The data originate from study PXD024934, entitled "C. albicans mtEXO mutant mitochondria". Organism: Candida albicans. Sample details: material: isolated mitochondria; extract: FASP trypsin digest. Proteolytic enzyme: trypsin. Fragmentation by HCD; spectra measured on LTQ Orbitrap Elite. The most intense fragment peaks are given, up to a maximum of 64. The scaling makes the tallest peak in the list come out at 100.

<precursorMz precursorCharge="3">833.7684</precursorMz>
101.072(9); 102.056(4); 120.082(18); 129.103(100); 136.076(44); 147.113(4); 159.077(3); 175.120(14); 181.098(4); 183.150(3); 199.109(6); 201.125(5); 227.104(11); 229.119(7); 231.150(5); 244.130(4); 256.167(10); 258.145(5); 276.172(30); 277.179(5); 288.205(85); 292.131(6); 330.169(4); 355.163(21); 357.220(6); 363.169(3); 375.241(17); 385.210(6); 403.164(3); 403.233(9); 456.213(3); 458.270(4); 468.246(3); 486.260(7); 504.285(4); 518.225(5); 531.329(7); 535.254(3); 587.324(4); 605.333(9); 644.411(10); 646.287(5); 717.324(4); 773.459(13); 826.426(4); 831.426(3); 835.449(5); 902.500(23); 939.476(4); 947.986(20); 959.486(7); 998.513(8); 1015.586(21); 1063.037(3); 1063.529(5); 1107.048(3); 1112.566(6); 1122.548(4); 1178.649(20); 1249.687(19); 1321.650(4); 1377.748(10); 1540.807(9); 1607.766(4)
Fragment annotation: 101.072 (imm Q); 102.056 (imm E); 120.082 (imm F); 136.076 (imm Y); 175.120 (y1+); 181.098 (int TP-H2O); 199.109 (int TP); 201.125 (int VE-CO); 227.104 (int PE); 229.119 (int VE); 244.130 (b4-NH3++); 276.172 (b2+); 288.205 (y2+); 292.131 (int QY); 330.169 (int VET); 355.163 (int PEQ); 363.169 (int YQA); 375.241 (b3+); 403.233 (y3+); 456.213 (int TPEQ); 486.260 (int ELKD); 504.285 (b4+); 518.225 (int PEQY); 531.329 (y4+); 587.324 (b5-H2O+); 605.333 (b5+); 644.411 (y5+); 646.287 (int PEQYQ); 717.324 (int PEQYQA); 773.459 (y6+); 826.426 (y13-NH3++); 831.426 (b7+); 902.500 (y7+); 939.476 (y15-NH3++); 947.986 (y15++); 959.486 (b8+); 998.513 (y16++); 1015.586 (y8+); 1063.037 (y17++); 1112.566 (y18++); 1122.548 (b9+); 1178.649 (y9+); 1249.687 (y10+); 1321.650 (b11+); 1377.748 (y11+); 1540.807 (y12+)
What it could be:
1) FKVETPEQYQAYLEELKDIR (0.99)
PTMs: none; Elemental formula: C114H175N27O36; Precursor mass error: +5.6 ppm; Matched intensity: 75%; Cleavages seen: 17 of 19; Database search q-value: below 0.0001; Protein: Cytochrome c oxidase subunit 6, mitochondrial (COX6, A0A1D8PH08); Protein positions: 114-133; Organism: Candida albicans